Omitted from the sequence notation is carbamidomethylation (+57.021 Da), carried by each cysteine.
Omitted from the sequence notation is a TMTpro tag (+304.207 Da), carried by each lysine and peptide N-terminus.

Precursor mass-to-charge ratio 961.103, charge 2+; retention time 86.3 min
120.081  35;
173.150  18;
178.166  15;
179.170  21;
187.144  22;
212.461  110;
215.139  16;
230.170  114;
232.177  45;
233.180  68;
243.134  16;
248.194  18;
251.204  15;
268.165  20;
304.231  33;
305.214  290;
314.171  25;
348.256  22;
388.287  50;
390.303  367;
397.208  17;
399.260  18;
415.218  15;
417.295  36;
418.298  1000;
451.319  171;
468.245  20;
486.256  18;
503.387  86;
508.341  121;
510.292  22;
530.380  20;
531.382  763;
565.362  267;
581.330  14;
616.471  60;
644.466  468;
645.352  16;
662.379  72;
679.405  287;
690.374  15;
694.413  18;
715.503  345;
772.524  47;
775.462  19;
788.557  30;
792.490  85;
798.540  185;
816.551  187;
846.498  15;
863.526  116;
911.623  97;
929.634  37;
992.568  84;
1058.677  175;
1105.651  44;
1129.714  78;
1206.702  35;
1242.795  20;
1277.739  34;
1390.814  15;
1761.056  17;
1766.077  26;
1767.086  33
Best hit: LLLATIEAINGGK
ID confidence: 0.99
Molecular formula: C75[13C]14H155N17[15N]4O24 | Calculated mass: 1920.1905 Da | Cleavages seen: 12 of 12 | From protein: Aldehyde dehydrogenase 1A1 (Aldh1a1, P51647) | Protein's organism: Rattus norvegicus
Matched peaks: int TI-CO 187.144, int TI 215.139, int IE 243.134, whole tag 305.214, int IEA 314.171, a1 390.303, int LLAT 399.260, int ATIE 415.218, b1 418.298, y1 451.319, a2 503.387, y2 508.341, b2 531.382, y3 565.362, a3 616.471, b3 644.466, y4-NH3 662.379, y4 679.405, b4 715.503, y5-NH3 775.462, a5 788.557, y5 792.490, b5-H2O 798.540, b5 816.551, y6-NH3 846.498, y6 863.526, b6-H2O 911.623, b6 929.634, y7 992.568, b7 1058.677, y8 1105.651, b8 1129.714, y9 1206.702, b9 1242.795, y10 1277.739, y11 1390.814

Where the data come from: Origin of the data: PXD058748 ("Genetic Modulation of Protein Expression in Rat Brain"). Sample organism: Rattus norvegicus. Sample details: material: whole brain. The digesting enzyme was trypsin. Spectra from Orbitrap Fusion, fragmentation method HCD.